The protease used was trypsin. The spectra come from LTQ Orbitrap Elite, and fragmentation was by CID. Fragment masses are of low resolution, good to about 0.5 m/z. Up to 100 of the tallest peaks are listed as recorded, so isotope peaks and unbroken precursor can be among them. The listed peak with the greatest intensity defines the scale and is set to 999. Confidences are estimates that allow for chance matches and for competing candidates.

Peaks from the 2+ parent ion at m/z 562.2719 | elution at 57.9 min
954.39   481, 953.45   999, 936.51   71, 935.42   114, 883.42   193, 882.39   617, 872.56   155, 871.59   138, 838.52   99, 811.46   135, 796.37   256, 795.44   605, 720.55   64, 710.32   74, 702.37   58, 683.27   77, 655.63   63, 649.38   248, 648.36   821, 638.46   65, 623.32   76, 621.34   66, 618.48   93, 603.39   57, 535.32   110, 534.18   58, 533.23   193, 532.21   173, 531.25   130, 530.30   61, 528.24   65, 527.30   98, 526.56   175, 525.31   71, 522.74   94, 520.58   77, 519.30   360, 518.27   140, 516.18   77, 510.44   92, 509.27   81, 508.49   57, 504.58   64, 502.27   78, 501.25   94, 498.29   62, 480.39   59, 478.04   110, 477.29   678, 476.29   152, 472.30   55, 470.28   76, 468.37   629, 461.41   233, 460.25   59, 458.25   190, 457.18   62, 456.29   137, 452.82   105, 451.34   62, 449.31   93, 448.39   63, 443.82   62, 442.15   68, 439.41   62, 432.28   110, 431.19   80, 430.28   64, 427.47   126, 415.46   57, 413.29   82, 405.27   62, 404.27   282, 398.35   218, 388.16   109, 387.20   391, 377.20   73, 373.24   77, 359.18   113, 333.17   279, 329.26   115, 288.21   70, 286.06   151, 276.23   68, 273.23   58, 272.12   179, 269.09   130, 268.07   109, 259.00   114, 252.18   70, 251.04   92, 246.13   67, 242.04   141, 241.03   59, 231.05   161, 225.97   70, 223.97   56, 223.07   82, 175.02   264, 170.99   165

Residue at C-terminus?
Arginine, R.

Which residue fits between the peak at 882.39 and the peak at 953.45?
gap=71.06; residue=alanine (A); residue mass=71.04

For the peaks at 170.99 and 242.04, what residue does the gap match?
Peak-to-peak difference 71.05; matches alanine (A), residue mass 71.04.

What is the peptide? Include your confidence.
AVASFDEASAR [0.99]

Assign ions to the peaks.
170.99 (b2+), 175.02 (y1+), 242.04 (b3+), 246.13 (y2+), 329.26 (b4+), 333.17 (y3+), 387.20 (y4-NH3+), 388.16 (y4-NH3+ M+1), 398.35 (y7++), 404.27 (y4+), 405.27 (y4+ M+1), 458.25 (b5-H2O+), 468.37 (y9-H2O++), 476.29 (b5+), 477.29 (y9++), 533.23 (y5+), 534.18 (y5+ M+1), 648.36 (y6+), 649.38 (y6+ M+1), 702.37 (b7-H2O+), 795.44 (y7+), 796.37 (y7+ M+1), 882.39 (y8+), 883.42 (y8+ M+1), 935.42 (y9-H2O+), 936.51 (y9-H2O+ M+1), 953.45 (y9+), 954.39 (y9+ M+1)

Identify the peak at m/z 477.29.
m/z 477.29 is identified as y9++, representing the last 9 residues (ASFDEASAR), charge 2+.

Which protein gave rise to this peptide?
Acetyltransferase (LOC123050069, A0A3B6DJ26, Triticum aestivum), residues 356 to 366; the same sequence is also encoded elsewhere (other genes: 2).